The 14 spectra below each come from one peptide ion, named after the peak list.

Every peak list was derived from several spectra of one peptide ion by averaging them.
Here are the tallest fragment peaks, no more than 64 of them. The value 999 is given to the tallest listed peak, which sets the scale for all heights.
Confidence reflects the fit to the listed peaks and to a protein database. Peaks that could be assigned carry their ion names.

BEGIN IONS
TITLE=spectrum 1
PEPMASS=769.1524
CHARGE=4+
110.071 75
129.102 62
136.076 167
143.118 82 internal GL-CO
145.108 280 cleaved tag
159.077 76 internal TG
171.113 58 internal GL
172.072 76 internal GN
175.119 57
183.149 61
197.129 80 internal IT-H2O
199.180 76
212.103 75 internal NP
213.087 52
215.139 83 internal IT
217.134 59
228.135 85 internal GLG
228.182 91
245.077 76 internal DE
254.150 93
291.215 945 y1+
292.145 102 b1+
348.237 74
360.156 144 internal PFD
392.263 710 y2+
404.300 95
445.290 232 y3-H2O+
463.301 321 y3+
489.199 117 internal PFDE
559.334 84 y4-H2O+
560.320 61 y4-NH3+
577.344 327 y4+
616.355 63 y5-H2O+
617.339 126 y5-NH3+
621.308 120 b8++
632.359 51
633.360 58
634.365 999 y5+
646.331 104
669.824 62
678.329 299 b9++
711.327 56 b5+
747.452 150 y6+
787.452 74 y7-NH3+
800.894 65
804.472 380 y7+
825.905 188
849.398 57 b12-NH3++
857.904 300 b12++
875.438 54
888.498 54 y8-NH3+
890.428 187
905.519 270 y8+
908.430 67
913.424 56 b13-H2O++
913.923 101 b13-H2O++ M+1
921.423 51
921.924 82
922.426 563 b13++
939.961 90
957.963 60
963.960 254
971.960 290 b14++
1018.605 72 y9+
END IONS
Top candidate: (+144.10)-M(+15.99)FTGNEEK(+144.10)NPFDEVIITGLGNATK(+144.10), 0.99

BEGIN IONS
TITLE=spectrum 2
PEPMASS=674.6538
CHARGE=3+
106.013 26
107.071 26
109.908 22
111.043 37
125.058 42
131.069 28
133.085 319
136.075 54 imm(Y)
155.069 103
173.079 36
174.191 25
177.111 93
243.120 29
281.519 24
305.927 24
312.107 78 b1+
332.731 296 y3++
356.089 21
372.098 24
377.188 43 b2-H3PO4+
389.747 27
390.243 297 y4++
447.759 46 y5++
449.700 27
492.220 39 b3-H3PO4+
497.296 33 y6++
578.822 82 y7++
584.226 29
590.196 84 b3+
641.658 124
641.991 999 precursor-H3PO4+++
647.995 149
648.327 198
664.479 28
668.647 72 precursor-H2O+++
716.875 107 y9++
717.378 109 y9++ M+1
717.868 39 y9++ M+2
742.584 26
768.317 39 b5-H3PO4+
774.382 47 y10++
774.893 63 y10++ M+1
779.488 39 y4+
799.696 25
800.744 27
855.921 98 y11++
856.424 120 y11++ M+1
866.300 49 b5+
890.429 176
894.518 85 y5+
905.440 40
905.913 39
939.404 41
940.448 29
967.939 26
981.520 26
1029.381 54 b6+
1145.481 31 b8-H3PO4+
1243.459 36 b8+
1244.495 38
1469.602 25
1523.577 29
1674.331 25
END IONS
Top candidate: (+144.10)-S(+79.97)YDFEYVDDK(+144.10)TK(+144.10), 0.99

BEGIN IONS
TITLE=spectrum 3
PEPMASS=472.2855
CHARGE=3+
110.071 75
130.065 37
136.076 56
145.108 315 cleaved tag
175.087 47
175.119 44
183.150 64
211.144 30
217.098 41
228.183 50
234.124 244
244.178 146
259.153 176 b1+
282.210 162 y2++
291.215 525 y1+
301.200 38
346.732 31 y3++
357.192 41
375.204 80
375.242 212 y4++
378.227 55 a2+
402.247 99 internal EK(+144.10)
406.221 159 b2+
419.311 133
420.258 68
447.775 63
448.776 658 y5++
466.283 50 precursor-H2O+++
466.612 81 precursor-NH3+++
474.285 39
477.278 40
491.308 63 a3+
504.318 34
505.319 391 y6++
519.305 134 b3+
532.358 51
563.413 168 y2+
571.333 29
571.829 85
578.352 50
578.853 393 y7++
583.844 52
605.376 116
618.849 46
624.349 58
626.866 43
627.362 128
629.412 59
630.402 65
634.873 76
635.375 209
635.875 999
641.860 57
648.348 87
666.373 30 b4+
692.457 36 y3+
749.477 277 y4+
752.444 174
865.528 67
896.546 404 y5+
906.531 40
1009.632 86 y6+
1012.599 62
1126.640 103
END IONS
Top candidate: (+144.10)-NFIFGEK(+144.10)K(+144.10), 0.99

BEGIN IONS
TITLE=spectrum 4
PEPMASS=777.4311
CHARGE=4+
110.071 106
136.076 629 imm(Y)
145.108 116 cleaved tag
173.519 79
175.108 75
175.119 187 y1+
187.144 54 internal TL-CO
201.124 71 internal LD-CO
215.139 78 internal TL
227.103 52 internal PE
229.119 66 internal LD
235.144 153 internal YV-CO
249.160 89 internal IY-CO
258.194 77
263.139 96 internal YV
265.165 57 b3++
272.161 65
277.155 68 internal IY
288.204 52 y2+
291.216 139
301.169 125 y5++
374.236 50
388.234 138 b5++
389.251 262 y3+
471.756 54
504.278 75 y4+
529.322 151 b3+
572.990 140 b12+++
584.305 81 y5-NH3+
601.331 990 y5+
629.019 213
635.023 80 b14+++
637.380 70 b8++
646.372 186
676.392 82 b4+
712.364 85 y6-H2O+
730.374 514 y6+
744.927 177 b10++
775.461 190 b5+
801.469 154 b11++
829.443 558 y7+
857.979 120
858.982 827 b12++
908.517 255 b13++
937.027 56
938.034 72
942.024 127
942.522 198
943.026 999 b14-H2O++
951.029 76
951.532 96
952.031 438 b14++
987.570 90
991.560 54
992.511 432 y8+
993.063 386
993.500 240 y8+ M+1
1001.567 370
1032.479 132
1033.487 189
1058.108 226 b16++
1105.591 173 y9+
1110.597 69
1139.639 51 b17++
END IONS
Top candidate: (+144.10)-RLDFVPEK(+144.10)SQIDVSVIYVEPDTLR, 0.99

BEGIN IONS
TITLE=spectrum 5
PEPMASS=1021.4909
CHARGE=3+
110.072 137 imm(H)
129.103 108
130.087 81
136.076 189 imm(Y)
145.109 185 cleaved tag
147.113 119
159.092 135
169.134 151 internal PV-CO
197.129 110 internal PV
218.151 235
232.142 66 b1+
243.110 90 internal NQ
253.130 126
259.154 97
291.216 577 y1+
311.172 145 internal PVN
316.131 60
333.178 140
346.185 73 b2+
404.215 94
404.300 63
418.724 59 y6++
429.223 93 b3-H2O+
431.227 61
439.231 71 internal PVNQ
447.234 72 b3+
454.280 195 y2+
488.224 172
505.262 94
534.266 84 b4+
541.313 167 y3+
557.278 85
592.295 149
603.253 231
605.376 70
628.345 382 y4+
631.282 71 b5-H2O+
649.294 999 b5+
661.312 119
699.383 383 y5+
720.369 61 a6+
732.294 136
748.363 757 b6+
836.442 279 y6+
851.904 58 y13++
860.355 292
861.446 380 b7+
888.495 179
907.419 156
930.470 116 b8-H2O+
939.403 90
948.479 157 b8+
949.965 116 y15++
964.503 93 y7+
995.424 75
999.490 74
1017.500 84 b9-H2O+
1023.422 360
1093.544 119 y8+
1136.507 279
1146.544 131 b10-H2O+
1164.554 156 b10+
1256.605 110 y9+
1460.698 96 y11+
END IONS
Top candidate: (+144.10)-SNTSDVLSSEPVNQGFYEQHASSYK(+144.10), 0.99

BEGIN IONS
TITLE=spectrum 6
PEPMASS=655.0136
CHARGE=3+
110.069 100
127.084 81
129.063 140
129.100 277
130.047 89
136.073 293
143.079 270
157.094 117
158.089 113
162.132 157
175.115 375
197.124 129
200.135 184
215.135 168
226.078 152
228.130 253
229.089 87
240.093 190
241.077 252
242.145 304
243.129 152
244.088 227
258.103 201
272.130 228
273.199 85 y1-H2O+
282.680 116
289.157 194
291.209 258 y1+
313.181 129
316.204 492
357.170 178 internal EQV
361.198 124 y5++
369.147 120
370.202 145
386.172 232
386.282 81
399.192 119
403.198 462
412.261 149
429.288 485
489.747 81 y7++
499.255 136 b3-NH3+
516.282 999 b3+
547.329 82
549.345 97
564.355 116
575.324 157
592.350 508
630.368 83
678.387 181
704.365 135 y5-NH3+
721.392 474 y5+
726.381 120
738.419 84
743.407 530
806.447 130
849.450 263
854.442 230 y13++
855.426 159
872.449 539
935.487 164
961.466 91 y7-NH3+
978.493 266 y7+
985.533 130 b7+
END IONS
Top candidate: (+144.10)-Q(-17.03)LFLEQVQEDVSEK(+144.10), 0.90

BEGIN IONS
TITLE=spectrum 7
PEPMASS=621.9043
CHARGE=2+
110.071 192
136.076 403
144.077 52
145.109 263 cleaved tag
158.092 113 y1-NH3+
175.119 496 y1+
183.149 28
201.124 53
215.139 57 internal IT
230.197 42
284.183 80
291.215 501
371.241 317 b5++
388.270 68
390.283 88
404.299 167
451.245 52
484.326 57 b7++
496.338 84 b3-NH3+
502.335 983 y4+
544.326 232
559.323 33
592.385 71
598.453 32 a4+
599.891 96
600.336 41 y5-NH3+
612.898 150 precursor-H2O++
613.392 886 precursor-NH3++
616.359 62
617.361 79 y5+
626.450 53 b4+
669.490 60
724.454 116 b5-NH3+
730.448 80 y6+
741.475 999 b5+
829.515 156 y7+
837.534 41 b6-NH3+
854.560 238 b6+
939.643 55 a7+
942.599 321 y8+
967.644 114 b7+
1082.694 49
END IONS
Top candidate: (+144.10)-RIVLDIITR, 0.99

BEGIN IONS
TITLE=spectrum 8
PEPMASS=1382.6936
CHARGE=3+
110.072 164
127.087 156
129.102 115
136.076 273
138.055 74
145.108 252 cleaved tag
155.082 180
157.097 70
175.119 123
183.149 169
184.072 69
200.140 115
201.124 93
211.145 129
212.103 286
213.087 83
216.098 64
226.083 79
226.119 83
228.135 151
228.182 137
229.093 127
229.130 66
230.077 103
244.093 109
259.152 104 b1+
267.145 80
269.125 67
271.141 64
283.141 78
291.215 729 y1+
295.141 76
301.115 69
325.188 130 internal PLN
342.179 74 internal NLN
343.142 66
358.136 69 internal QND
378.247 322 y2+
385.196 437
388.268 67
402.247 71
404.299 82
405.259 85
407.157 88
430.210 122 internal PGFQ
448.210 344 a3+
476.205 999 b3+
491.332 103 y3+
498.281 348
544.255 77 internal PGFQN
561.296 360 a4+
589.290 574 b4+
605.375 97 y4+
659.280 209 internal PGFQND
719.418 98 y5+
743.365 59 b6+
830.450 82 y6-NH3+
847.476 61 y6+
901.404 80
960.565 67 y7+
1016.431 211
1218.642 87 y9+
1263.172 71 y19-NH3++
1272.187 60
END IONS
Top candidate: (+144.10)-NGC(+57.02)IPGFQNDLEDPLNLNEEEIK(+144.10)EEIQNNLSK(+144.10), 0.90

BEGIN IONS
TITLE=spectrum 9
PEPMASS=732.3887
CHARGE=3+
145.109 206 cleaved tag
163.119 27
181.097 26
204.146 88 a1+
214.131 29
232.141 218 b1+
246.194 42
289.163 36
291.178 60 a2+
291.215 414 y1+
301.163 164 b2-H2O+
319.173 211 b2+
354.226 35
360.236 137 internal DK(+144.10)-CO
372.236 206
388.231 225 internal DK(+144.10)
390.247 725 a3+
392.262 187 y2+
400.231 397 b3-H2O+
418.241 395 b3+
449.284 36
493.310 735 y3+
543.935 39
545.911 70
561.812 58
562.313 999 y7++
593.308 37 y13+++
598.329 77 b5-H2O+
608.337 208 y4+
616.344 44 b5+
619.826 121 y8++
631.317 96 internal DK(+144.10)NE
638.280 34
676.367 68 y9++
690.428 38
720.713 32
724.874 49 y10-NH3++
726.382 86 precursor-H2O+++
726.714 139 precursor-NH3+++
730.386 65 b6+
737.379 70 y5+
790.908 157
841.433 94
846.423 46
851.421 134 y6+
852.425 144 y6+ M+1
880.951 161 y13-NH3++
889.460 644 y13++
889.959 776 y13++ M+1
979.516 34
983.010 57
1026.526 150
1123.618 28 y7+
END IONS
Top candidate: (+144.10)-SSVPTNNIDK(+144.10)NEDTTK(+144.10), 0.99

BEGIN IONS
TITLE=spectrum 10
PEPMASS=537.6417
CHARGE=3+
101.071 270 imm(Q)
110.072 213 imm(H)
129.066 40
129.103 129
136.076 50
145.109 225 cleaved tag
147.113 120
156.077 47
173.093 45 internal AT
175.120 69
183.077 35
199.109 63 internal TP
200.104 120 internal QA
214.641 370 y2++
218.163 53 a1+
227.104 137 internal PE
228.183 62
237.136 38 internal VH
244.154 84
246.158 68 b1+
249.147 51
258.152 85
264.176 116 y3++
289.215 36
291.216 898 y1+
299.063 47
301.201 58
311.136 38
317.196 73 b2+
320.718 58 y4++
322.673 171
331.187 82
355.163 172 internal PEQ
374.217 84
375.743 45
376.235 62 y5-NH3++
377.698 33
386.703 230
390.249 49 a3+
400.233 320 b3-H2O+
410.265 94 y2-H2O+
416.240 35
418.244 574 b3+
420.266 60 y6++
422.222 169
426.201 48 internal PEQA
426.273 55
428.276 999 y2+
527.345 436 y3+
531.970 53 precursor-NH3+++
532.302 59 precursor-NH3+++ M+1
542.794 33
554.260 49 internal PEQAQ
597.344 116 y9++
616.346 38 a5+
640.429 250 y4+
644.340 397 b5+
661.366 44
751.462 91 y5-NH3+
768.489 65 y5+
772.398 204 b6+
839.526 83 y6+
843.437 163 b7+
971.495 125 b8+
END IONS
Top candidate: (+144.10)-TATPEQAQLVHK(+144.10), 0.99

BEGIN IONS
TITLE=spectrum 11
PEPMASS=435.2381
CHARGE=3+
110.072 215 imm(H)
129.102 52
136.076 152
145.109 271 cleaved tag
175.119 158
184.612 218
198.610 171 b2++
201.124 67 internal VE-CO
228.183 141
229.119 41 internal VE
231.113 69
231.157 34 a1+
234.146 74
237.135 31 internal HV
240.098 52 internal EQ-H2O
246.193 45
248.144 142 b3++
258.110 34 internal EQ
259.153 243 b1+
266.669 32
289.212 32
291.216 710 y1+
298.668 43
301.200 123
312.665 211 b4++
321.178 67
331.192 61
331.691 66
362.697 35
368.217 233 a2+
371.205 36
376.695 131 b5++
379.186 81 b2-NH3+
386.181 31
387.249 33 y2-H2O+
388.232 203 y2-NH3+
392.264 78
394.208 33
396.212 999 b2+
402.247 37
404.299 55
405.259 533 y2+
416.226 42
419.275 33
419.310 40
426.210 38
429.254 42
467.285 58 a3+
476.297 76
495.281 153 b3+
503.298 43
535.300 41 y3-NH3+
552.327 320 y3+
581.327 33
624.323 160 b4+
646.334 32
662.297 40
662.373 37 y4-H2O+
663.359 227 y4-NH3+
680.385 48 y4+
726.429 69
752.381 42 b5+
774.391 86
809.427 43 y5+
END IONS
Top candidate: (+144.10)-NHVEQFNK(+144.10), 0.99

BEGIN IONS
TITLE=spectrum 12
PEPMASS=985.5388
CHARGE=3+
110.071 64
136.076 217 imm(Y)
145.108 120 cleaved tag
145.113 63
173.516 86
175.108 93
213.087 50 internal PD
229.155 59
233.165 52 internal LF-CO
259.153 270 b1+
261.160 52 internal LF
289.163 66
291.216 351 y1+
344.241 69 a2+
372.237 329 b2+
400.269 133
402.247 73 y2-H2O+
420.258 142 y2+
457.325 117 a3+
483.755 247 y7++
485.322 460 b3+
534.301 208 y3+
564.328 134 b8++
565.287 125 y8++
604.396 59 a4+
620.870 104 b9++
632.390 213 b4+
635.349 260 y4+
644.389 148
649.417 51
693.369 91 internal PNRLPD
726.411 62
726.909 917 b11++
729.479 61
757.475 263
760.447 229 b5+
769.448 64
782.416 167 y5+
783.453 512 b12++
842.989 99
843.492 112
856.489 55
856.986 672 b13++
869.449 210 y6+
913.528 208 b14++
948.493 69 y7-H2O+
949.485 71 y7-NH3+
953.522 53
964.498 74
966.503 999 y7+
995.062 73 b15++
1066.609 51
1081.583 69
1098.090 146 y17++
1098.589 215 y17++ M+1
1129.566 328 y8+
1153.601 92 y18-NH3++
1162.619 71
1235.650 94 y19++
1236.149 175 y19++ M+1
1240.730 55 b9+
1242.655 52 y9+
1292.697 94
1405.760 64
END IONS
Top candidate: (+144.10)-NLLFQPNRLPDIFIYPSFTNEK(+144.10), 0.99

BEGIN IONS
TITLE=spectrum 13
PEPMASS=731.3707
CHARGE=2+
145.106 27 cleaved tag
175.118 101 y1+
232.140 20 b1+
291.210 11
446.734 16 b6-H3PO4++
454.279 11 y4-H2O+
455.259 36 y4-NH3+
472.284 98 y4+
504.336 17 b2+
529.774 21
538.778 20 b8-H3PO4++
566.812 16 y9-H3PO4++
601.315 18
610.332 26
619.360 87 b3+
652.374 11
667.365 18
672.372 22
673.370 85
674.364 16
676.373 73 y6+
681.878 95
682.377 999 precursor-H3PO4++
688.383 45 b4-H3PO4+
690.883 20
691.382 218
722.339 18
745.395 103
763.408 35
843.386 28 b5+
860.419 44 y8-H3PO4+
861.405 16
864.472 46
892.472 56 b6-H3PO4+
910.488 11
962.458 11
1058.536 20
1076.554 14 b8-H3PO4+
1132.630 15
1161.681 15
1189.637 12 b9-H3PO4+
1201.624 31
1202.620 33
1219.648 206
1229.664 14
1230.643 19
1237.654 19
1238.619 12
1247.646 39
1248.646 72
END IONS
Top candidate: (+144.10)-SK(+144.10)DS(+79.97)GFPSIR, 0.98

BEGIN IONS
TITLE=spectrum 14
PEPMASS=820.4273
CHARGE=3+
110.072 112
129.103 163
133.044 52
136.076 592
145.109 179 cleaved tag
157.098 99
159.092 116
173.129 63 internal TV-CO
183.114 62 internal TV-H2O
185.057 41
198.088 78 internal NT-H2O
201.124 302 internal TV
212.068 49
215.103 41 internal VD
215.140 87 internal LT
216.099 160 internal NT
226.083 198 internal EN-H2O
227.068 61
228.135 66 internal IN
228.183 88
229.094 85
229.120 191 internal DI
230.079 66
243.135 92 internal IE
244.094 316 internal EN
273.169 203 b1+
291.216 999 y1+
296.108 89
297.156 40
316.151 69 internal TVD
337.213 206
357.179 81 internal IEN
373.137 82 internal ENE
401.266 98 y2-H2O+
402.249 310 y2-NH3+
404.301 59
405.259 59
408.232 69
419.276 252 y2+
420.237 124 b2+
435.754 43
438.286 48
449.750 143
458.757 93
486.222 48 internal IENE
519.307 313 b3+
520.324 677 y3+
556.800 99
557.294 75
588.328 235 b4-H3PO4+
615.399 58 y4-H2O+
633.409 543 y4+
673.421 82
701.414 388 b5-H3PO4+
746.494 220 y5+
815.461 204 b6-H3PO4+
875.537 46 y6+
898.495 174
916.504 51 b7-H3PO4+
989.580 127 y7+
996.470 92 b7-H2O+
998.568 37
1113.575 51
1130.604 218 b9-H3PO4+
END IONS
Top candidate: (+144.10)-QFVS(+79.97)INTVDIENEILTQK(+144.10), 0.99

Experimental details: Material from Plasmodium falciparum was analysed. Dissociation method: HCD.